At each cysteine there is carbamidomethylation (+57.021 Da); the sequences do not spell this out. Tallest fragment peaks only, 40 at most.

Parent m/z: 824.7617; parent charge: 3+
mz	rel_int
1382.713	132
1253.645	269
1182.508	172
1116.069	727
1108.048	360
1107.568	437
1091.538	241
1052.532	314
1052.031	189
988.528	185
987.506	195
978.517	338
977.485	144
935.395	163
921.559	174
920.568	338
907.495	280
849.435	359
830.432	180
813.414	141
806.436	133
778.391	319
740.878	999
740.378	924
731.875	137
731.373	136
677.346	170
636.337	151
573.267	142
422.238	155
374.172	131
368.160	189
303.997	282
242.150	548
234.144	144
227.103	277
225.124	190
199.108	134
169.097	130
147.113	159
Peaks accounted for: y1 = 147.113; b2-NH3 = 225.124; y2 = 234.144; b2 = 242.150; y6 = 677.346; y7 = 778.391; b7 = 813.414; y15++ = 830.432; y8 = 849.435; y9 = 977.485; y18-H2O++ = 978.517; y18++ = 987.506; y19++ = 1052.031; y19++ M+1 = 1052.532; y10 = 1091.538; y20-NH3++ = 1107.568; y20++ = 1116.069
Peptide: LQQENSILRDALNQATSQVESK (confident, 99%)
Mods: none
Elemental formula: C102H174N32O39
Calculated mass: 2471.2616 Da
Precursor error: +0.7 ppm
Backbone bonds with an ion: 11 of 21
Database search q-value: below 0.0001
Taxon: Bos taurus

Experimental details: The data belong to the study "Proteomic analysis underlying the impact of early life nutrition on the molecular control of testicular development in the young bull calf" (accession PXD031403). This one is from Bos taurus. Experimental condition: material: testes parenchyma. Proteolysis: trypsin. Mass spectrometer: Q Exactive. Fragmentation method: HCD.